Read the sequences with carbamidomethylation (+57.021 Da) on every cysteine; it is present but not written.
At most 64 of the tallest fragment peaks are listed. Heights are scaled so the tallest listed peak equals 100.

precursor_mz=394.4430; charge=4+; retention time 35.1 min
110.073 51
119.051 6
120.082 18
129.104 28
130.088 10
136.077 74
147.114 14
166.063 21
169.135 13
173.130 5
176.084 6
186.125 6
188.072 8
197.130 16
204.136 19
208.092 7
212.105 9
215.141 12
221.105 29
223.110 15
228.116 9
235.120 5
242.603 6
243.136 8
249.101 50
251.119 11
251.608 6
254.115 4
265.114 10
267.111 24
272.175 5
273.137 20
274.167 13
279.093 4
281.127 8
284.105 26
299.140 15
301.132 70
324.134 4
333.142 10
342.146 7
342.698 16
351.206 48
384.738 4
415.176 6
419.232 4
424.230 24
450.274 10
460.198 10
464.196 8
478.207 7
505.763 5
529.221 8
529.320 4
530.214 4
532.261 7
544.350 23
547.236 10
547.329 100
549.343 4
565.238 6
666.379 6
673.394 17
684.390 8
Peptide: EHPNSYYHPVFGK (confidence 0.99)
Elemental formula: C74H99N19O20
Theoretical neutral mass: 1573.7314 Da
Precursor error: +7.3 ppm
Bond coverage: 10 of 12
Measured neutral mass: 1573.743 Da
Fragment matches: 110.073 is imm H, 120.082 is imm F, 129.104 is y(1)-H2O, 130.088 is y(1)-NH3, 136.077 is imm Y, 147.114 is y(1), 169.135 is internal PV-CO, 186.125 is y(2)-H2O, 197.130 is internal PV, 204.136 is y(2), 212.105 is internal PN, 235.120 is internal HP, 249.101 is b(2)-H2O, 267.111 is b(2), 273.137 is internal YH-CO, 274.167 is y(5)++, 281.127 is internal PNS-H2O, 299.140 is internal PNS, 301.132 is internal YH, 342.698 is y(6)++, 351.206 is y(3), 424.230 is y(7)++, 450.274 is y(4), 460.198 is b(4)-H2O, 464.196 is internal YYH, 478.207 is b(4), 505.763 is y(8)++, 547.236 is b(5)-H2O, 547.329 is y(5), 565.238 is b(5), 684.390 is y(6)

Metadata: Material from Homo sapiens was analysed. Fragmentation was carried out by HCD.